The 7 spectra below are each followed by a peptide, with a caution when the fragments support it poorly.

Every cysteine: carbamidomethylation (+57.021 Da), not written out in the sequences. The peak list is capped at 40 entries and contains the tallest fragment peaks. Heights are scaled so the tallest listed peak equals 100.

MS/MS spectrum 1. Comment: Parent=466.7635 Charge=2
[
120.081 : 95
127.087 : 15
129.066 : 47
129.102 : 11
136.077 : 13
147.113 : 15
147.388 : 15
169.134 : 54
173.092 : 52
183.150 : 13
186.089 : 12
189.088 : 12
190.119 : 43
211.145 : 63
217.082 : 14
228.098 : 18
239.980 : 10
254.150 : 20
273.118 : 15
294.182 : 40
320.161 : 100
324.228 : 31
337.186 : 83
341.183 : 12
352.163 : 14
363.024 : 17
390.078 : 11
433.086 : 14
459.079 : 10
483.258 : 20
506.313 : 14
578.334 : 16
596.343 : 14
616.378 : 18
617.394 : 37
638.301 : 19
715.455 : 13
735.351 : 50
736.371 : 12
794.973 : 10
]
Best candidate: no confident match

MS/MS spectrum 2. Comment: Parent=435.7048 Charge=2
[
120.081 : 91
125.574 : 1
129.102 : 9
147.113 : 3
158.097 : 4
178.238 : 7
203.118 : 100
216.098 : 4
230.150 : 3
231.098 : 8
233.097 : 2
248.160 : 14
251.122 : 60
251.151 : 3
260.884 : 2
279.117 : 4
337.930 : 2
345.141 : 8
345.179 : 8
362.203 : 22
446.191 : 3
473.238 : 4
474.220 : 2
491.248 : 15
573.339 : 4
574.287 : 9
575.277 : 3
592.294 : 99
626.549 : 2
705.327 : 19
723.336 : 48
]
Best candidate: FMTENTK [secure]
Error: -0.3 ppm; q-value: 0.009
Ions assigned:
* 120.081 = imm(F)
* 129.102 = y1-H2O
* 147.113 = y1
* 216.098 = int(NT)
* 230.150 = y2-H2O
* 231.098 = int(TE)
* 233.097 = int(MT)
* 248.160 = y2
* 251.122 = a2
* 279.117 = b2
* 345.141 = int(TEN)
* 345.179 = y3-NH3
* 362.203 = y3
* 446.191 = int(TENT)
* 473.238 = y4-H2O
* 474.220 = y4-NH3
* 491.248 = y4
* 574.287 = y5-H2O
* 575.277 = y5-NH3
* 592.294 = y5
* 705.327 = y6-H2O
* 723.336 = y6

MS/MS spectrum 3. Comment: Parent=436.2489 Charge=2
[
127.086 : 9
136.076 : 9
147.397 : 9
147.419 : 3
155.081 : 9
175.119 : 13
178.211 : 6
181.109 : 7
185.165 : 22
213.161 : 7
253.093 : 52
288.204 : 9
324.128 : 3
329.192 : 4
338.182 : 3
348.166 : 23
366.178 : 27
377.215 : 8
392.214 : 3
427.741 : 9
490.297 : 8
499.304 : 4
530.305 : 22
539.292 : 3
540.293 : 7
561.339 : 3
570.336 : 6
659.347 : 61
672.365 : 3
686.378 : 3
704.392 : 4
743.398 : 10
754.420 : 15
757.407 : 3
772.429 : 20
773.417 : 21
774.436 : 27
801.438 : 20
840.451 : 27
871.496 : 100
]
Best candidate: unidentified

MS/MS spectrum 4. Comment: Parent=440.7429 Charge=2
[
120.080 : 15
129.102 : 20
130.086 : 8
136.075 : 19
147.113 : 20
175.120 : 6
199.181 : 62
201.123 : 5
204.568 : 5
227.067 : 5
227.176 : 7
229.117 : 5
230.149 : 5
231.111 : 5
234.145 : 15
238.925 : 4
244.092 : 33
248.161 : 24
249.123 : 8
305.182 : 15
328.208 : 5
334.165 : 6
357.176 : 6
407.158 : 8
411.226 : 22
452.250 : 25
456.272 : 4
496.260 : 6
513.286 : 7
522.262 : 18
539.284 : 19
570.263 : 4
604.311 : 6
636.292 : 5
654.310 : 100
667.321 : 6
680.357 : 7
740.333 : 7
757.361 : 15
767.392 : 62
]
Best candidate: LLDQYTK [secure]
Error: +1.2 ppm; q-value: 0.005
Ions assigned:
* 129.102 = y1-H2O
* 130.086 = y1-NH3
* 136.075 = imm(Y)
* 147.113 = y1
* 199.181 = a2
* 201.123 = int(LD-CO)
* 227.176 = b2
* 229.117 = int(LD)
* 230.149 = y2-H2O
* 244.092 = int(DQ)
* 248.161 = y2
* 357.176 = int(LDQ)
* 407.158 = int(DQY)
* 411.226 = y3
* 452.250 = b4-H2O
* 522.262 = y4-NH3
* 539.284 = y4
* 654.310 = y5
* 767.392 = y6

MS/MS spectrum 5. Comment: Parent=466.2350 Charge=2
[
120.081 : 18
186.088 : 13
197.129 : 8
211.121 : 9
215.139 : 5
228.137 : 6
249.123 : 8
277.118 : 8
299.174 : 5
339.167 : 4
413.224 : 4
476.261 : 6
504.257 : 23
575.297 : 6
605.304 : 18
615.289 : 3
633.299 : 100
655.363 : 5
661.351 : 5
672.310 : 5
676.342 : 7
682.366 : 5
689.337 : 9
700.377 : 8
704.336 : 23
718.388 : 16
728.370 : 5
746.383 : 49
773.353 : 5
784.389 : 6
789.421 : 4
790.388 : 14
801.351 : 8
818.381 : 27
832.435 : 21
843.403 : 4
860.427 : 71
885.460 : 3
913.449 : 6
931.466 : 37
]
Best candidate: no reliable match

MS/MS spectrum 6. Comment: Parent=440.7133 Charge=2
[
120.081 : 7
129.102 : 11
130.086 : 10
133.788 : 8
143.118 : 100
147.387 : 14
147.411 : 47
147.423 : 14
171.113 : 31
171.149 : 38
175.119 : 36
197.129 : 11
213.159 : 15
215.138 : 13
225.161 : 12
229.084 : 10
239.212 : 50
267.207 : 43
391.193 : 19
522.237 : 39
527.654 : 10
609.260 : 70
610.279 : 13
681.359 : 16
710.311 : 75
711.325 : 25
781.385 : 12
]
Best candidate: GLTSMTDR [probable]
Error: +0.0 ppm; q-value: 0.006
Ions assigned:
* 143.118 = a2
* 171.113 = b2
* 175.119 = y1
* 197.129 = int(LT-H2O)
* 215.138 = int(LT)
* 391.193 = y3
* 522.237 = y4
* 609.260 = y5
* 710.311 = y6

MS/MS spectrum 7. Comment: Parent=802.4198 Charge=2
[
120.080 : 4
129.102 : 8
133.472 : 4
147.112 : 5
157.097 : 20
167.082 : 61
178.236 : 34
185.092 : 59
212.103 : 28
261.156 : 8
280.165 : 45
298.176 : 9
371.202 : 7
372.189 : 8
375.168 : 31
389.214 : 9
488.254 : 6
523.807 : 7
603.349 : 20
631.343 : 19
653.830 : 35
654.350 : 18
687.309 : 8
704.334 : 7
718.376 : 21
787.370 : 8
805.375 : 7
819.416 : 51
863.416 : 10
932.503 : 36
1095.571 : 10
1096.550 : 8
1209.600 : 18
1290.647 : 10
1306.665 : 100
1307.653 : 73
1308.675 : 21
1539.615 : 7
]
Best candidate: no confident match

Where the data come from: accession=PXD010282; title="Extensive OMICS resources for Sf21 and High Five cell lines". The study's record names Spodoptera frugiperda and Trichoplusia ni. Digestion: trypsin. Multiply charged fragments may be listed at their singly charged m/z, since the data were charge-deconvoluted.